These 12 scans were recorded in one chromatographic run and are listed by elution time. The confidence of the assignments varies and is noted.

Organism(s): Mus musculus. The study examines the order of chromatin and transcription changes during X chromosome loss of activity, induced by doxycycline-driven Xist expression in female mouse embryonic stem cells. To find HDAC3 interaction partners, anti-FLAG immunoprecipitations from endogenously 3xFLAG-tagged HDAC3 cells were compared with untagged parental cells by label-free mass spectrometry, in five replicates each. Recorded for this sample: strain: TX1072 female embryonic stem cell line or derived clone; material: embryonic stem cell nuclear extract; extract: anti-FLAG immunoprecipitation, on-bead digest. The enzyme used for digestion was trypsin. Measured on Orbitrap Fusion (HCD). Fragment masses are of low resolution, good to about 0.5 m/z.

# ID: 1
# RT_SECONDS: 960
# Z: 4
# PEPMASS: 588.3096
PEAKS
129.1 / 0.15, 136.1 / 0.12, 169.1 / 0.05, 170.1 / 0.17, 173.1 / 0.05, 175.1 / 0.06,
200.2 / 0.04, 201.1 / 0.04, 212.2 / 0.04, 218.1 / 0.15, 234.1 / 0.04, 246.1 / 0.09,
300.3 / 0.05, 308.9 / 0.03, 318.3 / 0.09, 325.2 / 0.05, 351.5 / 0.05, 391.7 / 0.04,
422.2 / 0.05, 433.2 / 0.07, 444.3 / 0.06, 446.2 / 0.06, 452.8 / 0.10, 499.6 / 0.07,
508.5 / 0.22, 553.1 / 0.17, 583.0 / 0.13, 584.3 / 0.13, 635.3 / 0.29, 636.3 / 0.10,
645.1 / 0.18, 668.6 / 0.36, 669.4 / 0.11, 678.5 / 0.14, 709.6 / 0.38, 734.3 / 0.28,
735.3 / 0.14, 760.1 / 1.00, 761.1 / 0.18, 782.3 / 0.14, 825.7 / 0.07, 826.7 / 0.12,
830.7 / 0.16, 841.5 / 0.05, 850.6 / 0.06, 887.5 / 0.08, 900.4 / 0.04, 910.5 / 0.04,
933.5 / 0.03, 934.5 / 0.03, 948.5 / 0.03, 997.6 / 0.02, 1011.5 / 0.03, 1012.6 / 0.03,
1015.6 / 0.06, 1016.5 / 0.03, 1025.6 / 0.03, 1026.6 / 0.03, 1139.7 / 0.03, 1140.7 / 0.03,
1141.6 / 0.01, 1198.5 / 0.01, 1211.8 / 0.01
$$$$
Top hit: KSREDLSAQPVQTKFPAYER [high]
Fragment ions: [(668.6, "y11(2+)"), (635.3, "y5"), (508.5, "b9(2+)"), (782.3, "y6"), (136.1, "imm Y"), (636.3, "y5 isotope"), (318.3, "y5(2+)"), (887.5, "b8"), (175.1, "y1"), (444.3, "b8(2+)"), (234.1, "y3(2+)"), (910.5, "y7"), (391.7, "y6(2+)"), (308.9, "b5(2+)"), (1011.5, "y8"), (933.5, "b17-H2O(2+)"), (1139.7, "y9"), (997.6, "b9-H2O"), (1211.8, "b11")]

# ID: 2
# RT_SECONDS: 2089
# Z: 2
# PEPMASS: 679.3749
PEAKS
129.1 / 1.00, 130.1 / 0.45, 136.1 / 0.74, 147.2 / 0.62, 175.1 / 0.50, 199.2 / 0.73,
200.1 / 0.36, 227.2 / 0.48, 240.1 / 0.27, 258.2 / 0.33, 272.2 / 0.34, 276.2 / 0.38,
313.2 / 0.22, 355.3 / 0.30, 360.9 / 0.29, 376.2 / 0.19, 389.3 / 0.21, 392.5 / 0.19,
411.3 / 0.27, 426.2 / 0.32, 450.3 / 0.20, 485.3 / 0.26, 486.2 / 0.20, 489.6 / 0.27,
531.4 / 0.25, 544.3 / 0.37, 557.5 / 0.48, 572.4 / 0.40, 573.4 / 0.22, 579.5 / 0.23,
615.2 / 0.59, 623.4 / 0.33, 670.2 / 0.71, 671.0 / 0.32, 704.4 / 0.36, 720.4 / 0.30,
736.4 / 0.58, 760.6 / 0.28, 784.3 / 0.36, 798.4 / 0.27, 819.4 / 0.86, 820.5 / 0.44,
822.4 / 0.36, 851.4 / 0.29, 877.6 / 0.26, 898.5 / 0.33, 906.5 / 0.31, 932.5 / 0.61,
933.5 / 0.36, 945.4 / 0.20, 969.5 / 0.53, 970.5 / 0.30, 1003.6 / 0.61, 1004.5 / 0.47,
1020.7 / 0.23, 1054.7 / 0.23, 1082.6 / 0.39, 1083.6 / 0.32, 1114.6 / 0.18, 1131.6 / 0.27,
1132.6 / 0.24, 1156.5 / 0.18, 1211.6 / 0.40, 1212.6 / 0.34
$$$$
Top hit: LLQAIDSQSNIR [high]
Fragment ions: [(819.4, "y7"), (199.2, "a2"), (670.2, "prec-H2O(2+)"), (932.5, "y8"), (1003.6, "y9"), (175.1, "y1"), (227.2, "b2"), (1004.5, "y9 isotope"), (820.5, "y7 isotope"), (704.4, "y6"), (933.5, "y8 isotope"), (426.2, "b4"), (355.3, "b3"), (851.4, "b8-H2O"), (1131.6, "y10"), (1132.6, "y10 isotope"), (1114.6, "y10-NH3")]

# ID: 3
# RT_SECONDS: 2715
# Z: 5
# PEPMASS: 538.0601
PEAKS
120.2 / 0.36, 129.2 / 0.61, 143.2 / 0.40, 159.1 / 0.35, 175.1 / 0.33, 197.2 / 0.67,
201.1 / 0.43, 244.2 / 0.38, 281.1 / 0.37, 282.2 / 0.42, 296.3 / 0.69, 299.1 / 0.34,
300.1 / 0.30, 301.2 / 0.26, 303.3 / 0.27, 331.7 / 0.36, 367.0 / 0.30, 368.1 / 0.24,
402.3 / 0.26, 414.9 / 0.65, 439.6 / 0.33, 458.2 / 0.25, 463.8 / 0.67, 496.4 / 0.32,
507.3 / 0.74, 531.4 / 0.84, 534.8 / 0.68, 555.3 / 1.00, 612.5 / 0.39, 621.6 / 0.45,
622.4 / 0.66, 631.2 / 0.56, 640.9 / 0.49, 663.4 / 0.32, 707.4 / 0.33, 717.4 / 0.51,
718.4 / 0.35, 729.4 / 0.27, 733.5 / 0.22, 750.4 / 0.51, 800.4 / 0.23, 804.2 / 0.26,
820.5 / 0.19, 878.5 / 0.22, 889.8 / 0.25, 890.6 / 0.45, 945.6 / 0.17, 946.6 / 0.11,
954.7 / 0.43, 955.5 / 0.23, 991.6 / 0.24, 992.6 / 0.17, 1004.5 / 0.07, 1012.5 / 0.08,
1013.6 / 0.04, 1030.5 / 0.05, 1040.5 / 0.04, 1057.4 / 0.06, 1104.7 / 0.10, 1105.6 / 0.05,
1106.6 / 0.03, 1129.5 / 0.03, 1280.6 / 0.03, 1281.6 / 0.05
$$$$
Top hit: QLTEHAVEGDCDFHILKQDGQFR [high]
Fragment ions: [(507.3, "y4"), (534.8, "prec-H2O(5+)"), (463.8, "y11(3+)"), (622.4, "y5"), (750.4, "y6"), (621.6, "y10(2+)"), (954.7, "y16(2+)"), (120.2, "imm F"), (175.1, "y1"), (804.2, "y13(2+)"), (889.8, "y15(2+)"), (991.6, "y8"), (878.5, "y7"), (945.6, "y16-H2O(2+)"), (992.6, "y8 isotope"), (1104.7, "y9"), (1105.6, "y9 isotope"), (1281.6, "b12-NH3"), (1030.5, "y18-H2O(2+)"), (1280.6, "b12-H2O")]

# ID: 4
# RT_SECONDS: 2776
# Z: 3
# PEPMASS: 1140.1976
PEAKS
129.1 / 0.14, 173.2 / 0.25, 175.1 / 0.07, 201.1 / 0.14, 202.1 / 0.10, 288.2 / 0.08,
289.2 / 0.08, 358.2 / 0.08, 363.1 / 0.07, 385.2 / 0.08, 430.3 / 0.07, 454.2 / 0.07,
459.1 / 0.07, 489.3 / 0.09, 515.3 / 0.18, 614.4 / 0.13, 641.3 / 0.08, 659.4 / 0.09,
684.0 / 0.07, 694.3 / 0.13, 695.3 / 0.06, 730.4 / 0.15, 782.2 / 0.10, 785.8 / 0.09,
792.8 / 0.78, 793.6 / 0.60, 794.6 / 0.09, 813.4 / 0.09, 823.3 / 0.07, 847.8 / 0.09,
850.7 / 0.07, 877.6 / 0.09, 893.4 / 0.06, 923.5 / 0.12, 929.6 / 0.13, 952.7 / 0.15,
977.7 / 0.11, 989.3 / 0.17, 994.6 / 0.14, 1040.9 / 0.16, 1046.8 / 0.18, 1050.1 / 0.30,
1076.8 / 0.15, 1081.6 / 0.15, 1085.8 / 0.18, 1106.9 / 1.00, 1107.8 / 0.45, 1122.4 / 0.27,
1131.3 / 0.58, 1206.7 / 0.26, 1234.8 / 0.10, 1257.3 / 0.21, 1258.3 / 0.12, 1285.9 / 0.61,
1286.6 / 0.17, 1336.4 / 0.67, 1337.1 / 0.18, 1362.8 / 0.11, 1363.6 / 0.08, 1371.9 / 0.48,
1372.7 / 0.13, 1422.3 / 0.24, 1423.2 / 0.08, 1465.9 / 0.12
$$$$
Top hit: SLSNSSTATGTTVIECIKSPESSESQTSQSESR [high]
Fragment ions: [(1106.9, "y20(2+)"), (1336.4, "y25(2+)"), (1285.9, "y24(2+)"), (1371.9, "y26(2+)"), (1050.1, "y19(2+)"), (1206.7, "y22(2+)"), (173.2, "a2"), (1422.3, "y27(2+)"), (1257.3, "y23(2+)"), (1040.9, "y19-H2O(2+)"), (730.4, "b8-H2O"), (201.1, "b2"), (1465.9, "y28(2+)"), (977.7, "y28(3+)"), (1362.8, "y26-H2O(2+)"), (813.4, "y15(2+)"), (659.4, "b7-H2O"), (877.6, "y16(2+)"), (489.3, "b5"), (288.2, "b3"), (385.2, "b4-NH3"), (175.1, "y1")]

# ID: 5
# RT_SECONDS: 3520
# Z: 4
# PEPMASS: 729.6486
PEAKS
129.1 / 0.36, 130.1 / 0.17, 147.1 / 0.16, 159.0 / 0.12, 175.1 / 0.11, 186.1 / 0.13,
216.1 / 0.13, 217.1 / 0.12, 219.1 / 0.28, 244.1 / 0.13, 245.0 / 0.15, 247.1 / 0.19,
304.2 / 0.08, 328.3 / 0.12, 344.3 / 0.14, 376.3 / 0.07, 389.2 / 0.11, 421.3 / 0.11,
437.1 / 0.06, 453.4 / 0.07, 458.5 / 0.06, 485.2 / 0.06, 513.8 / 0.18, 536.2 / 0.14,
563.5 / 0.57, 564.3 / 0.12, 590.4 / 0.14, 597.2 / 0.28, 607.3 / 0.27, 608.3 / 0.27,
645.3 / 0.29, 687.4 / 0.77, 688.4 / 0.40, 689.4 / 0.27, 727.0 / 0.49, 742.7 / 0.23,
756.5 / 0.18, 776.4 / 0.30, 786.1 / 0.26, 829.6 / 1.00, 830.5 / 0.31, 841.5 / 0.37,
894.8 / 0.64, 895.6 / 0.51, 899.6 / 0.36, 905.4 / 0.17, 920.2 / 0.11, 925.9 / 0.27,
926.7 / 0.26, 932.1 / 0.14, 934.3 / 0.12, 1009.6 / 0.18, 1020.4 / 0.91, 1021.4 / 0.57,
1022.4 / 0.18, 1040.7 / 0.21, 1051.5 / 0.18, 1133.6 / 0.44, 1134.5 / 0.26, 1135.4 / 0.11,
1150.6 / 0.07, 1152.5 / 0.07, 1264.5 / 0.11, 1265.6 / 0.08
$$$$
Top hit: no confident match

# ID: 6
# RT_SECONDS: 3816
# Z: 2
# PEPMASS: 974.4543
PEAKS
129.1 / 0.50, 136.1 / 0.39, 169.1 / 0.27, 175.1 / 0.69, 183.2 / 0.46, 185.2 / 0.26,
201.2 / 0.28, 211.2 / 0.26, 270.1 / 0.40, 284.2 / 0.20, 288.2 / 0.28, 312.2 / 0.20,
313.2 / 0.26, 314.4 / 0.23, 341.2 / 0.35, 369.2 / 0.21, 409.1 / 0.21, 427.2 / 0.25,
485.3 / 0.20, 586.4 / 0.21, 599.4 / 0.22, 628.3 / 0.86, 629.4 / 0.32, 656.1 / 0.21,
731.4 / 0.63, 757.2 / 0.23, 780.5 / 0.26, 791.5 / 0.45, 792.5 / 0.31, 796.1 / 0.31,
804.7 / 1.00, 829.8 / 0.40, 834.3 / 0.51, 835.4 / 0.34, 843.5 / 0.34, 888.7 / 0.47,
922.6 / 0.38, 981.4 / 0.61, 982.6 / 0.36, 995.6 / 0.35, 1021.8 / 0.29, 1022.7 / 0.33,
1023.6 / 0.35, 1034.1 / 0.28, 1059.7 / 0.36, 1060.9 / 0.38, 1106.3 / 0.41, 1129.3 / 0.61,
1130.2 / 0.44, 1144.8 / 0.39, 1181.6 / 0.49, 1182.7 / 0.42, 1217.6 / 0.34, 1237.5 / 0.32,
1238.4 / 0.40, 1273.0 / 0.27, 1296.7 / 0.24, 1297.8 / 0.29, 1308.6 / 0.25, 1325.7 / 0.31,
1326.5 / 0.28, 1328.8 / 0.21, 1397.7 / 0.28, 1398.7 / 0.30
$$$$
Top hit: GDPAPITDAEFCPSSEIAK [high]
Fragment ions: [(804.7, "y15(2+)"), (731.4, "y7"), (981.4, "y9"), (834.3, "y8"), (129.1, "y1-H2O"), (1181.6, "y11"), (888.7, "y17(2+)"), (1182.7, "y11 isotope"), (270.1, "b3"), (341.2, "b4"), (1217.6, "b12"), (835.4, "y8 isotope"), (1398.7, "y13 isotope"), (201.2, "y2-NH3"), (1397.7, "y13"), (313.2, "y3-H2O or a4"), (1296.7, "y12")]

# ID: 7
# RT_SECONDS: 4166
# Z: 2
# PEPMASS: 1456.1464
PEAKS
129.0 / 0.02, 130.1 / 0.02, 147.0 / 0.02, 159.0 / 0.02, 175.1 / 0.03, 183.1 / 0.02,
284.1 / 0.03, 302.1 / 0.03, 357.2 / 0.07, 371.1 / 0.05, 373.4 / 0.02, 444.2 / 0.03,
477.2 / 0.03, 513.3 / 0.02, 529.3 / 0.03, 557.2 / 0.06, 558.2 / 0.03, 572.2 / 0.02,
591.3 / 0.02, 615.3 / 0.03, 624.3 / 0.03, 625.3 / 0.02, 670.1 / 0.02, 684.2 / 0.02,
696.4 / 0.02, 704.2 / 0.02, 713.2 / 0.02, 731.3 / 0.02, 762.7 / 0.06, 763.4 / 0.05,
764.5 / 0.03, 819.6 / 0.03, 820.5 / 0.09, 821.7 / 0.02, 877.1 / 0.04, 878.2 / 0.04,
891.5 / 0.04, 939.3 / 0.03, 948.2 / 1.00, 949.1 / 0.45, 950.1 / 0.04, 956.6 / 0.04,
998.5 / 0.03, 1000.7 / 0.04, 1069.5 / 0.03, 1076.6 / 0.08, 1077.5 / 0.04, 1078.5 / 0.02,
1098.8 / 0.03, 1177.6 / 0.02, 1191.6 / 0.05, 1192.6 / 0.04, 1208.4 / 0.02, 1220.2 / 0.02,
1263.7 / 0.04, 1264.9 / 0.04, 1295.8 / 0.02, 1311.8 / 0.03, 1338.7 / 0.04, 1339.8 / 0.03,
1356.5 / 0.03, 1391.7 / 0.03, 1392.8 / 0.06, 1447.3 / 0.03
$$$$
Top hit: EDLESMDKEVDDILGEGSDDSDIEKK [fairly high]
Fragment ions: [(948.2, "b8"), (949.1, "b8 isotope"), (820.5, "b7"), (1076.6, "y10-NH3"), (1392.8, "y13"), (1263.7, "a11"), (615.3, "y5-NH3"), (1391.7, "y25(2+)"), (1447.3, "prec-H2O(2+)"), (821.7, "b7 isotope")]

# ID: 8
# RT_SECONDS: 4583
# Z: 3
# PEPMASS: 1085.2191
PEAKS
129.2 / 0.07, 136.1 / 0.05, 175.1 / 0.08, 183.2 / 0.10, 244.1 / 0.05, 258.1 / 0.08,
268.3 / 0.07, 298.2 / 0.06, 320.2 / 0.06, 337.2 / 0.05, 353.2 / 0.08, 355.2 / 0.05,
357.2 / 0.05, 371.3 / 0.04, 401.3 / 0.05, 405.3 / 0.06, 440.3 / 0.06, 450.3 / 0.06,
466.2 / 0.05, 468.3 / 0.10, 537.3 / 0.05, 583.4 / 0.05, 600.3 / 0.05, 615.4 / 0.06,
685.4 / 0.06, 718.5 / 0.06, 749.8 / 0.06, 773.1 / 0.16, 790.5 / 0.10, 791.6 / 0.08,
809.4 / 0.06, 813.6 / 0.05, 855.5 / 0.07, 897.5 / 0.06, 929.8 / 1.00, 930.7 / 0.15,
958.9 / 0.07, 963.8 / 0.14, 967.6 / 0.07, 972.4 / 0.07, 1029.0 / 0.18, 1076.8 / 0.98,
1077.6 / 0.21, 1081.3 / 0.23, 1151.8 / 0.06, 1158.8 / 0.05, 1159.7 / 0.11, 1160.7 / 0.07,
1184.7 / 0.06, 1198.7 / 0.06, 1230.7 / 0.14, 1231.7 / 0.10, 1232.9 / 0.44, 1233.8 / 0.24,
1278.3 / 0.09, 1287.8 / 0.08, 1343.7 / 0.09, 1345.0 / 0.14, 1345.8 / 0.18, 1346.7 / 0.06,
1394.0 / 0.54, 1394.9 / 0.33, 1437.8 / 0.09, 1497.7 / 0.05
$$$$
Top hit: LGPISPPQPPSVSAWNKPLTSFGSATSSEGTR [fairly high]
Fragment ions: [(929.8, "y27(3+)"), (1394.0, "y27(2+)"), (1232.9, "y24(2+)"), (1029.0, "y30(3+)"), (963.8, "y18(2+)"), (1345.0, "y26(2+) or b27-NH3(2+)"), (790.5, "b8"), (468.3, "b5"), (353.2, "a4"), (175.1, "y1"), (258.1, "y2-H2O"), (967.6, "b10-NH3"), (268.3, "b3"), (450.3, "b5-H2O"), (440.3, "a5"), (1151.8, "b22(2+)"), (813.6, "y16(2+)"), (1497.7, "y15")]

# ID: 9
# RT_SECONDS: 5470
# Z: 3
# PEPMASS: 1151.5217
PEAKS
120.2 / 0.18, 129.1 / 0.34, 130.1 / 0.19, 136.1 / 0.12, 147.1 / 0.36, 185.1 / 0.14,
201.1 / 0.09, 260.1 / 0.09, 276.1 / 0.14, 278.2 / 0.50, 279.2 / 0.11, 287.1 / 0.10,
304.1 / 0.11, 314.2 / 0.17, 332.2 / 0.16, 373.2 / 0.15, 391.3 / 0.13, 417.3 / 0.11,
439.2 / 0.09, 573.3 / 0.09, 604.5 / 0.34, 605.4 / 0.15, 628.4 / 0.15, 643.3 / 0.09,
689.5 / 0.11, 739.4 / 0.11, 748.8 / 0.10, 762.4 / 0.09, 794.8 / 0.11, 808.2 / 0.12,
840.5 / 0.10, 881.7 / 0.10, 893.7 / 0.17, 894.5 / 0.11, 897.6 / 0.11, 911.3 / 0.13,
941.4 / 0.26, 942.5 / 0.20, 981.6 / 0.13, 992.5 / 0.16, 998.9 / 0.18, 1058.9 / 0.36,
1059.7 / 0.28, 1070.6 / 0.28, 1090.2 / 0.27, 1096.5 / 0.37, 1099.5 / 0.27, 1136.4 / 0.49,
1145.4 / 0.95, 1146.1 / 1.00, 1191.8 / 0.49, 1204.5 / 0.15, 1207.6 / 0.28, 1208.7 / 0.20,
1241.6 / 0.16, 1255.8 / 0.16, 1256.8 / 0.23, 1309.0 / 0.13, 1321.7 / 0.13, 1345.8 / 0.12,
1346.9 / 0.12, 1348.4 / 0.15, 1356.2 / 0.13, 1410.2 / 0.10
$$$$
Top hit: unassigned

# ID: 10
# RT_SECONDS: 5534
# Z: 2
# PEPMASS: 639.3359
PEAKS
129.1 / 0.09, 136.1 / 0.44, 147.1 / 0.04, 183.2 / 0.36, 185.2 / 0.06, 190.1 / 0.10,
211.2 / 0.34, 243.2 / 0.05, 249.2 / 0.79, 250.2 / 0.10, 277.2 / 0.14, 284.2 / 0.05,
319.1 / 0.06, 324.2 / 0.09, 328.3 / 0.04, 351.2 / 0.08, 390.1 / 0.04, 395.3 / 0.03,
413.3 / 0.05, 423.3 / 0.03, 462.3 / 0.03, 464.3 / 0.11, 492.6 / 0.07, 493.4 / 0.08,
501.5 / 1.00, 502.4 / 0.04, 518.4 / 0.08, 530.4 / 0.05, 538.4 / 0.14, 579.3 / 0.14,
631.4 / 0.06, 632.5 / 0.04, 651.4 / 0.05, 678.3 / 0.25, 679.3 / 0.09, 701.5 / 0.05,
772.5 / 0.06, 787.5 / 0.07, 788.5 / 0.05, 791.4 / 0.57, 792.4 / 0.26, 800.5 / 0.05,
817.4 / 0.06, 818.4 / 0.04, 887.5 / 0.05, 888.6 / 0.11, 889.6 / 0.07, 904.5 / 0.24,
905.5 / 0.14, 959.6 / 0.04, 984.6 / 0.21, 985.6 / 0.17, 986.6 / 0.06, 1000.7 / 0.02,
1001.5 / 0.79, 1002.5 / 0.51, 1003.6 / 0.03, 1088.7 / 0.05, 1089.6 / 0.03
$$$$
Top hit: unknown

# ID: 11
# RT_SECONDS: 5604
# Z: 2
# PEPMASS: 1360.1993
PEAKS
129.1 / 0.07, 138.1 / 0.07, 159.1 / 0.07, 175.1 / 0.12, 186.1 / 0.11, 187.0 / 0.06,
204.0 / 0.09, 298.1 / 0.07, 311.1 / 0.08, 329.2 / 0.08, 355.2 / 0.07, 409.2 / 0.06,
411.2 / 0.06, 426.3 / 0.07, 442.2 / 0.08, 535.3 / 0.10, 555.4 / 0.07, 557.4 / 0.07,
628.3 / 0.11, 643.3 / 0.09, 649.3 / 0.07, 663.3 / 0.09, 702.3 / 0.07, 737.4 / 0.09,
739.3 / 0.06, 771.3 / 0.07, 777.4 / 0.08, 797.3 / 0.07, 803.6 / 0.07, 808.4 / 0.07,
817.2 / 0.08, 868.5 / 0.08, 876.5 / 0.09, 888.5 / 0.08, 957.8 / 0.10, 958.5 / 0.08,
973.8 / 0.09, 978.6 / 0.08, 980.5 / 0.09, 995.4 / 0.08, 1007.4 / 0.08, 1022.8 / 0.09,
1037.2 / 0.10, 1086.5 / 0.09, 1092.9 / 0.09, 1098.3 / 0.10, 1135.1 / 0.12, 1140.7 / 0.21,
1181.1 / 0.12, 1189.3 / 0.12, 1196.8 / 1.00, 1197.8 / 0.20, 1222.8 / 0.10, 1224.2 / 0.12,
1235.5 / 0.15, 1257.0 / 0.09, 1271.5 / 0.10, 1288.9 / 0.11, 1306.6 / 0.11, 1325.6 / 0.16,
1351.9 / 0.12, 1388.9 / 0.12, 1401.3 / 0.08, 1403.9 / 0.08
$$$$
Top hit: no confident match

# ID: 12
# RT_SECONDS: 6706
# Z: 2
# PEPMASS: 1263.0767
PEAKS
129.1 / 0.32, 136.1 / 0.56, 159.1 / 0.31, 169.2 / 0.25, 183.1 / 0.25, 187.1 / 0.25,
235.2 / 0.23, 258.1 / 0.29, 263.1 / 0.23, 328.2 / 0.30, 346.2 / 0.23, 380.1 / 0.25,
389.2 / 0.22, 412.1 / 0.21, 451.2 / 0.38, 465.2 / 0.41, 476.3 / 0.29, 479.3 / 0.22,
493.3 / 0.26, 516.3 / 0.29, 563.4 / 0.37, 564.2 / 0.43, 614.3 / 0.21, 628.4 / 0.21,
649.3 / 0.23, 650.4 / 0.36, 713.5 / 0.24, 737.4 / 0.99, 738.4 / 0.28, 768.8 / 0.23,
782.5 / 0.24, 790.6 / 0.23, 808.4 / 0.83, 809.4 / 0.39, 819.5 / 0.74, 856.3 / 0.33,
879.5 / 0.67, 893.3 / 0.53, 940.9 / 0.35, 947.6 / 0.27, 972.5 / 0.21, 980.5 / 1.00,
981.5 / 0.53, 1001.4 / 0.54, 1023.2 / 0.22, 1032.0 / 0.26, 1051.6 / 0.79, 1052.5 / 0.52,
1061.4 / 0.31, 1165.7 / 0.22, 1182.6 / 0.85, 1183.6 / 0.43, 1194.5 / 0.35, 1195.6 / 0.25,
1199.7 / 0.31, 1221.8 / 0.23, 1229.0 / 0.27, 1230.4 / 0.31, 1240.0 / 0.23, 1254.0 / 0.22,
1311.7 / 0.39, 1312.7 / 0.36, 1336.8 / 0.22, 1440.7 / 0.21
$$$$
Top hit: unknown